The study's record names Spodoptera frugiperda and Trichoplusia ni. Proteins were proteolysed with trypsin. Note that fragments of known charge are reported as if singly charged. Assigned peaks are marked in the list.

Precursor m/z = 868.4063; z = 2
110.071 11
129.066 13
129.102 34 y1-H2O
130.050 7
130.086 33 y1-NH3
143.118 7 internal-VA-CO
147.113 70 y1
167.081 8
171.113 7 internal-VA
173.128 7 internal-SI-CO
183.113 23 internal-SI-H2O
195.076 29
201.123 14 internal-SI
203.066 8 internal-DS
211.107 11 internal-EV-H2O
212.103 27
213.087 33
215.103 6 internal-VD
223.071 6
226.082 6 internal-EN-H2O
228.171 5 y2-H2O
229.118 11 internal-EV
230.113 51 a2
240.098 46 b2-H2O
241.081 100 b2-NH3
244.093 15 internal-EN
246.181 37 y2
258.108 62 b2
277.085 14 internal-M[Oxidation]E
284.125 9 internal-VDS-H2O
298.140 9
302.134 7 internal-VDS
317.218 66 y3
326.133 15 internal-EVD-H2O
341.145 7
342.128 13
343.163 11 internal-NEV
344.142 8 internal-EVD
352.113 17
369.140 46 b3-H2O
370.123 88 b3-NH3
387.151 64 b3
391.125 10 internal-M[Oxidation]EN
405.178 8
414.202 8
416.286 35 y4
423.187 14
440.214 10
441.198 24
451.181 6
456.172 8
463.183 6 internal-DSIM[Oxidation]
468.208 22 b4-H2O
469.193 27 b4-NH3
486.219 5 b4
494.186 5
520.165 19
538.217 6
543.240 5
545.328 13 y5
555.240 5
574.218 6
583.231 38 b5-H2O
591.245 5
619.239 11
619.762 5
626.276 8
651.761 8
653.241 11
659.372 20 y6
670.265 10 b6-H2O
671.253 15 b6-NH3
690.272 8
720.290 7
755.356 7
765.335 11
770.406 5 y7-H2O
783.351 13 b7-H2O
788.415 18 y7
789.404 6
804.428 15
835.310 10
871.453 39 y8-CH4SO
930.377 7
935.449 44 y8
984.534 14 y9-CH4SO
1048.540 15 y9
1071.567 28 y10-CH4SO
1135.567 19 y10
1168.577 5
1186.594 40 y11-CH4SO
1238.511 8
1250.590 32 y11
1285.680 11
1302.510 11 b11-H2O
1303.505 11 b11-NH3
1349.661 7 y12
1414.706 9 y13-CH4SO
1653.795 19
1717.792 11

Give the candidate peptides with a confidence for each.
- QEEVDSIM[Oxidation]ENEVAVK: 0.99

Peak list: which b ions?
b2, b3 and b4.

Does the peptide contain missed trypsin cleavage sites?
None were missed.

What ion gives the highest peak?
Assignment for m/z 241.081: b2-NH3, i.e. the first 2 residues (QE), charge 1+ after loss of ammonia.

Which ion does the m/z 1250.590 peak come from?
The peak at m/z 1250.590 comes from y11, that is, the last 11 residues (DSIMENEVAVK), charge 1+.